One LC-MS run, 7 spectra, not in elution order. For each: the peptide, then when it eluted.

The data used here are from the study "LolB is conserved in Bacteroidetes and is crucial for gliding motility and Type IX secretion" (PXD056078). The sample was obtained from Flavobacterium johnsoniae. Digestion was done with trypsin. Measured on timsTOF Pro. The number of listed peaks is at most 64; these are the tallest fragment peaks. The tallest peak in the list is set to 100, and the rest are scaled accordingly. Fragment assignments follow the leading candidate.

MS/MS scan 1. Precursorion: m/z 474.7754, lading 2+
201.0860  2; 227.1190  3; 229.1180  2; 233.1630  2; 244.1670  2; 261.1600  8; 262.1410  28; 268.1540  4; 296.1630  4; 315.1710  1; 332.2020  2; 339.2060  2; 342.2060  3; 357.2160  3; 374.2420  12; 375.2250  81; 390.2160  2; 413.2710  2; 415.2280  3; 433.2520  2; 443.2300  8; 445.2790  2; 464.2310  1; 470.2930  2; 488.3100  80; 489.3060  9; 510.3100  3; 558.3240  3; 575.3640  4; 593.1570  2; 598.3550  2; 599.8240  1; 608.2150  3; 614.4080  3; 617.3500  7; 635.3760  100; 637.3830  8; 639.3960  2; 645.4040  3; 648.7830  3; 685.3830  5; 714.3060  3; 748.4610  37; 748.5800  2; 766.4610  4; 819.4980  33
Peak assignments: 262.1410 [y2] | 375.2250 [y3] | 488.3100 [y4] | 635.3760 [y5] | 748.4610 [y6] | 819.4980 [y7] | 201.0860 [b2] | 357.2160 [y3-H2O] | 470.2930 [y4-H2O] | 296.1630 [b3-H2O] | 443.2300 [b4-H2O] | 229.1180 [int. LD] | 233.1630 [int. LF-CO] | 261.1600 [int. LF] | 374.2420 [int. LFI] | 445.2790 [int. ALFI]
Assignment: EALFILDK (99%)
Elution time: 40.8 minutes

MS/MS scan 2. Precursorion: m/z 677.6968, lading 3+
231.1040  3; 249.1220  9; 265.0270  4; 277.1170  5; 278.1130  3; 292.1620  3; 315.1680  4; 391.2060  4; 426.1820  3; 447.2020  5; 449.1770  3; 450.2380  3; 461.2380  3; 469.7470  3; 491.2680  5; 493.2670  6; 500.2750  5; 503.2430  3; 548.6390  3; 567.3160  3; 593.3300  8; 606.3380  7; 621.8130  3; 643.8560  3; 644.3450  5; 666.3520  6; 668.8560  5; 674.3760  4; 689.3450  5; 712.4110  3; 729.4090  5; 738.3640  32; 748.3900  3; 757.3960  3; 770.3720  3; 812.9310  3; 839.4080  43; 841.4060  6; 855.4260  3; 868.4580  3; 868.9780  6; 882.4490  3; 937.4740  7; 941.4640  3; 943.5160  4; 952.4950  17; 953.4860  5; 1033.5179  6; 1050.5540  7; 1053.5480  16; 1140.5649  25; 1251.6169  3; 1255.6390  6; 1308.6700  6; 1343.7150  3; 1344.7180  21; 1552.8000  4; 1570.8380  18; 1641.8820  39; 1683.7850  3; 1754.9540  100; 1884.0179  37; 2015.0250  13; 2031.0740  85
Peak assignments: 738.3640 [y6] | 937.4740 [y8] | 1050.5540 [y9] | 643.8560 [y11++] | 1343.7150 [y12] | 1570.8380 [y14] | 1754.9540 [y16] | 1884.0179 [y17] | 277.1170 [b2] | 461.2380 [b4] | 882.4490 [b8] | 491.2680 [b9++] | 1641.8820 [b15] | 1033.5179 [y9-NH3] | 1552.8000 [y14-H2O] | 868.9780 [y16-H2O++] | 812.9310 [b15-NH3++] | 249.1220 [a2] | 2031.0740 [precursor] | 315.1680 [int. KGE]
Assignment: FELANIGHVIAQYKGENK (99%)
Probably co-isolated: LTSTITGVEMFR, 2+, precursor 677.86. Ions: 674.3760 [b7] | 839.4080 [y7] | 952.4950 [y8] | 1053.5480 [y9]
Elution time: 40.0 minutes

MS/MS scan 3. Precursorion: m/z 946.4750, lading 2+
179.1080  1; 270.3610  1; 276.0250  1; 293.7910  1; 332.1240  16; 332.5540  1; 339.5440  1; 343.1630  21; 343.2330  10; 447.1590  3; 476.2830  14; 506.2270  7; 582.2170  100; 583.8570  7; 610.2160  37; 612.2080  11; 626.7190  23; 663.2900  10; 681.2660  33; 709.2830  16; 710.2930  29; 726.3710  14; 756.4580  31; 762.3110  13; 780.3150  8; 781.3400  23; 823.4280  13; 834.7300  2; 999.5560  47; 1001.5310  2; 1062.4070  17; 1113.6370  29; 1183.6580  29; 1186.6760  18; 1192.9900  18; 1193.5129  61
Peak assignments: 343.2330 [y3] | 756.4580 [y7] | 999.5560 [y9] | 1183.6580 [y11] | 332.1240 [b3] | 447.1590 [b4] | 610.2160 [b5] | 709.2830 [b6] | 780.3150 [b7] | 762.3110 [b7-H2O] | 582.2170 [a5] | 343.1630 [int. NEV]
Assignment: [-17.0265]-QYGDYVALNEVSLNVPK (99%)
Elution time: 50.6 minutes

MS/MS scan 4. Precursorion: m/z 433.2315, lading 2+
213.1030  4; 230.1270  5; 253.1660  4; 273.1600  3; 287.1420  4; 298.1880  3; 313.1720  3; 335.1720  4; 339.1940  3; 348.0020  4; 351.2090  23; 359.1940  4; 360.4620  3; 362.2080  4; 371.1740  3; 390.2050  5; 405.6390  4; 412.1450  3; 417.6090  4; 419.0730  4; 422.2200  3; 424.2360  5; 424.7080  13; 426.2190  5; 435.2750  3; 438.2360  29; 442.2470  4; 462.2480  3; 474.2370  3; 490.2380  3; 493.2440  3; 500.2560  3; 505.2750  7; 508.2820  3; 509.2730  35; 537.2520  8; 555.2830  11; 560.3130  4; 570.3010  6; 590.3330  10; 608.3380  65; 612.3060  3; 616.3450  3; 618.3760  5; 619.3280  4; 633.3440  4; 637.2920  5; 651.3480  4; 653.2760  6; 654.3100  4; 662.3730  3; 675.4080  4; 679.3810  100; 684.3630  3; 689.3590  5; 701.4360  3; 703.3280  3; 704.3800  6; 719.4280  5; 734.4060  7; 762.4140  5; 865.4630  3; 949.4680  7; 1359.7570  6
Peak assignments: 351.2090 [y3] | 438.2360 [y4] | 509.2730 [y5] | 608.3380 [y6] | 679.3810 [y7] | 590.3330 [y6-H2O] | 230.1270 [a2] | 865.4630 [precursor]
Assignment: WAVASGFK (99%)
Elution time: 30.2 minutes

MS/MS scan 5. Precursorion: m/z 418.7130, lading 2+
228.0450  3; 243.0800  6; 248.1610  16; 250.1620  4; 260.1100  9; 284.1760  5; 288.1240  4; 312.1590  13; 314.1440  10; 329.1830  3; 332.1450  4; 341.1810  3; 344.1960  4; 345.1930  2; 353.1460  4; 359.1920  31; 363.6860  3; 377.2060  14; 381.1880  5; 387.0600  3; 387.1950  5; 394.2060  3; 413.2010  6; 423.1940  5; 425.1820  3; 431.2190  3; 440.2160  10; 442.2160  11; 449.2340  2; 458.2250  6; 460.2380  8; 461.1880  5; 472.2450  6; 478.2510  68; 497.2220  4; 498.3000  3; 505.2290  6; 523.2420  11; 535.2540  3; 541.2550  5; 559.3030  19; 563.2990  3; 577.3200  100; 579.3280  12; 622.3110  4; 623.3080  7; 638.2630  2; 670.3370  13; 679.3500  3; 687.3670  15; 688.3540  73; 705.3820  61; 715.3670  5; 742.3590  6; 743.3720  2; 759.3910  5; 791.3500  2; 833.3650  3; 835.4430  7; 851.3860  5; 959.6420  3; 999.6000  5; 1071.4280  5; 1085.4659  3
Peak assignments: 248.1610 [y2] | 377.2060 [y3] | 478.2510 [y4] | 577.3200 [y5] | 705.3820 [y6] | 260.1100 [b2] | 359.1920 [y3-H2O] | 460.2380 [y4-H2O] | 559.3030 [y5-H2O] | 687.3670 [y6-H2O] | 688.3540 [y6-NH3] | 243.0800 [b2-NH3] | 442.2160 [b4-H2O] | 329.1830 [int. QVT] | 332.1450 [int. TET] | 458.2250 [int. QVTE]
Assignment: MQVTETK (99%)
Elution time: 10.8 minutes

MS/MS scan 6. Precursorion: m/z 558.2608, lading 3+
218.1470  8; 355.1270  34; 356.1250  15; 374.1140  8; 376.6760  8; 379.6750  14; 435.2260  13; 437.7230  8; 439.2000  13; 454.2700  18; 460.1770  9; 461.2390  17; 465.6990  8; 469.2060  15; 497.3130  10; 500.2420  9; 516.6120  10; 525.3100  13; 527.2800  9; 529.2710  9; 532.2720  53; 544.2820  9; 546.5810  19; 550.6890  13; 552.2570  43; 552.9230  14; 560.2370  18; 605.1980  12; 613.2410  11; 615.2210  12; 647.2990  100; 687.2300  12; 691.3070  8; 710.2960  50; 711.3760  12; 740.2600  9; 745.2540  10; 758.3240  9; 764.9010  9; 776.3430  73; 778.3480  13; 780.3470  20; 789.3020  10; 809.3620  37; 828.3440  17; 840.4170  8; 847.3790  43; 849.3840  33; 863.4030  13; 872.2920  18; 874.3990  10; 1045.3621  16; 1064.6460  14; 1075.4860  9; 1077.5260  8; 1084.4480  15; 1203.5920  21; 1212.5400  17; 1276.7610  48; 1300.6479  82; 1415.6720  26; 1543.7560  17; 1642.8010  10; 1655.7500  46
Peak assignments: 218.1470 [y2] | 461.2390 [y4] | 532.2720 [y5] | 647.2990 [y6] | 776.3430 [y7] | 847.3790 [y8] | 1075.4860 [y10] | 1203.5920 [y11] | 1300.6479 [y12] | 1415.6720 [y13] | 1212.5400 [b11] | 758.3240 [y7-H2O] | 379.6750 [y7-H2O++] | 355.1270 [b3-H2O] | 710.2960 [b6-NH3] | 809.3620 [b7-NH3] | 552.2570 [precursor-H2O+++] | 454.2700 [int. PKEV]
Assignment: QEDPKEVAEDANEAK (99%)
Elution time: 16.3 minutes

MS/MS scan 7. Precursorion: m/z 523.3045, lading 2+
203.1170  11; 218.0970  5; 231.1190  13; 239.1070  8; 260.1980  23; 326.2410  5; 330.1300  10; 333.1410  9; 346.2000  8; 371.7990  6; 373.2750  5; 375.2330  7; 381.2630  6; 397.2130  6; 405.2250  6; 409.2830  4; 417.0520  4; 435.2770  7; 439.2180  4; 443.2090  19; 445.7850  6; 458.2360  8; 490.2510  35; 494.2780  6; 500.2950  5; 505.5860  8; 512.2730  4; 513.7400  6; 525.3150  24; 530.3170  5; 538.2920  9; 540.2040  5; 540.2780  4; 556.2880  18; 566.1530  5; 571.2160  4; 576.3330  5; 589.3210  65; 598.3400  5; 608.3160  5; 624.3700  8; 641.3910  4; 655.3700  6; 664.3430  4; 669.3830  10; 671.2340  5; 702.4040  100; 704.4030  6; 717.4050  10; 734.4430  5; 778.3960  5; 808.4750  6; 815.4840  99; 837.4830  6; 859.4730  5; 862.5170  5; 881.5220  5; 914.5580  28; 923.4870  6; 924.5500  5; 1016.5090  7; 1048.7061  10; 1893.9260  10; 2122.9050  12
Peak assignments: 260.1980 [y2] | 490.2510 [y4] | 589.3210 [y5] | 702.4040 [y6] | 815.4840 [y7] | 914.5580 [y8] | 231.1190 [b2] | 330.1300 [int. VDD]
Assignment: MVLIVDDIK (99%)
Elution time: 41.1 minutes